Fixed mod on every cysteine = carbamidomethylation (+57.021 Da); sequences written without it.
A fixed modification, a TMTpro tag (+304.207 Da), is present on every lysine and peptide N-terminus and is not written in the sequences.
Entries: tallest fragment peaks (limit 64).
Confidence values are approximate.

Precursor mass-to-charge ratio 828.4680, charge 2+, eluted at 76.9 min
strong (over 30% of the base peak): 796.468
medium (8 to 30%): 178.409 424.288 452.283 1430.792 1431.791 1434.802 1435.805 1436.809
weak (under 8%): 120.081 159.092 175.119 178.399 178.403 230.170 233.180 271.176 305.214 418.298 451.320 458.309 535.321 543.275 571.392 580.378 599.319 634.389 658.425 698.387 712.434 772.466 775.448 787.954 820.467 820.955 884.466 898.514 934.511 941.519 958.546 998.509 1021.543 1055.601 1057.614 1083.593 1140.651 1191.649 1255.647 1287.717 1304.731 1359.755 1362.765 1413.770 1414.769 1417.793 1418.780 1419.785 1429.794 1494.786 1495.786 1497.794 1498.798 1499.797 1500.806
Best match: FM[+15.9949]VWNSIGIIR
P(correct): 0.99
Other possibilities: -
Modified residues: oxidation on M2; Elemental formula: C71[13C]7H123N17[15N]2O18S; Matched intensity: 52%; Bond coverage: 9 of 10; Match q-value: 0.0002; Protein match: WD repeat and HMG-box DNA-binding protein 1 (WDHD1, O75717); Precursor neutral mass: 1654.921 Da
Ion assignments:
m/z 120.081: imm. F
m/z 159.092: imm. W
m/z 175.119: y1
m/z 271.176: y2-NH3
m/z 305.214: whole tag
m/z 424.288: a1
m/z 452.283: b1
m/z 458.309: y4
m/z 535.321: b2-CH4SO
m/z 571.392: y5
m/z 599.319: b2
m/z 634.389: b3-CH4SO
m/z 658.425: y6
m/z 698.387: b3
m/z 772.466: y7
m/z 796.468: parent-CH4SO^2
m/z 820.467: b4-CH4SO
m/z 884.466: b4
m/z 934.511: b5-CH4SO
m/z 941.519: y8-NH3
m/z 958.546: y8
m/z 998.509: b5
m/z 1021.543: b6-CH4SO
m/z 1057.614: y9
m/z 1140.651: y10-CH4SO
m/z 1191.649: b8-CH4SO
m/z 1255.647: b8
m/z 1304.731: b9-CH4SO

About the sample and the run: Sample: Homo sapiens. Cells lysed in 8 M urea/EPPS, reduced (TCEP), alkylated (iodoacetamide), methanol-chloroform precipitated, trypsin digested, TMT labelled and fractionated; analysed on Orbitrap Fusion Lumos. Digest: trypsin. Fragment spectra were generated by HCD and measured on Orbitrap Fusion Lumos.